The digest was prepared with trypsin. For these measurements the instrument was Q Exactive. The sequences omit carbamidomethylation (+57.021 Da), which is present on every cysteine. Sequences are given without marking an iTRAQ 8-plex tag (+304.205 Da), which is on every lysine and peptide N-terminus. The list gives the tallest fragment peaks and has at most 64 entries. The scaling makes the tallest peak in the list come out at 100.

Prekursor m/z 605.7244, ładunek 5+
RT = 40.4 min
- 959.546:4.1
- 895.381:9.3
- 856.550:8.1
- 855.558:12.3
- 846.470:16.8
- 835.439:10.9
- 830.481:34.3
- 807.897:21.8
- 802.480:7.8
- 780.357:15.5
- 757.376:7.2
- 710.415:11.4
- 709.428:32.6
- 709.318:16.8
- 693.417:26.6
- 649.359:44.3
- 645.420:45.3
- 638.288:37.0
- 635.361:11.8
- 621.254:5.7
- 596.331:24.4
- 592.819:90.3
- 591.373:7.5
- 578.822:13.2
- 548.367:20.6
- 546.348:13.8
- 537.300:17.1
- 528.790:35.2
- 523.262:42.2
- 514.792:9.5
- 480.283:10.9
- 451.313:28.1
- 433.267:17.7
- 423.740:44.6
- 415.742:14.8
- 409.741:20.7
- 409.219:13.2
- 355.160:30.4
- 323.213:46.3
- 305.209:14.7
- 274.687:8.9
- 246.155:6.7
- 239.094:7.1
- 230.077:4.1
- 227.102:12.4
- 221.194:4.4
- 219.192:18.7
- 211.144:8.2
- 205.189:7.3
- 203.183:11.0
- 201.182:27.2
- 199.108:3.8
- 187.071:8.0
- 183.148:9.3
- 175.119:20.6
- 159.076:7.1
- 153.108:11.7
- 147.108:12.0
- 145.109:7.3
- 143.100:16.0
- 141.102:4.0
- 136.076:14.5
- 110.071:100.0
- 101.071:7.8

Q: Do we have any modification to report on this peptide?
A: Affirmative: deamidation on N17.

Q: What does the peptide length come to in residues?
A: 21 residues.

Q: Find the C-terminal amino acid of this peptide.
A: R (arginine).

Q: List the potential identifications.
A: QLFHPEQLITGKEDAAN[Deamidated]NYAR (90%); else QLFHPEQLITGKEDAANN[Deamidated]YAR (10%)
Positional isomers that this scan does not fully resolve.

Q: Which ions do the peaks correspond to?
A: 101.071 is immonium Q; 110.071 is immonium H; 136.076 is immonium Y; 159.076 is int. TG; 175.119 is y(1); 187.071 is int. DA; 199.108 is int. PE-CO; 227.102 is int. PE; 230.077 is int. N[Deamidated]N; 246.155 is y(2); 305.209 is cleaved tag; 355.160 is y(6)++; 409.219 is y(3); 415.742 is b(4)++; 433.267 is b(1); 523.262 is y(4); 528.790 is b(6)++; 546.348 is b(2); 591.373 is int. TGK; 592.819 is b(7)++; 621.254 is y(5)-NH3; 638.288 is y(5); 649.359 is b(8)++; 693.417 is b(3); 709.318 is y(6); 757.376 is y(11)++; 780.357 is y(7); 802.480 is a(4); 807.897 is y(12)++; 830.481 is b(4); 895.381 is y(8)

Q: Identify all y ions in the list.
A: y1, y2, y3, y4, y5, y6, y7, y8, y11 and y12.

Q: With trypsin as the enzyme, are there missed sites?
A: Missed sites: 1, after K12.

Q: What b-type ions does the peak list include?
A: b1, b2, b3, b4, b6, b7 and b8.

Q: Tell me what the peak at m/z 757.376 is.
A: Assignment for m/z 757.376: y(11)++, i.e. the last 11 residues (GKEDAANNYAR), charge 2+.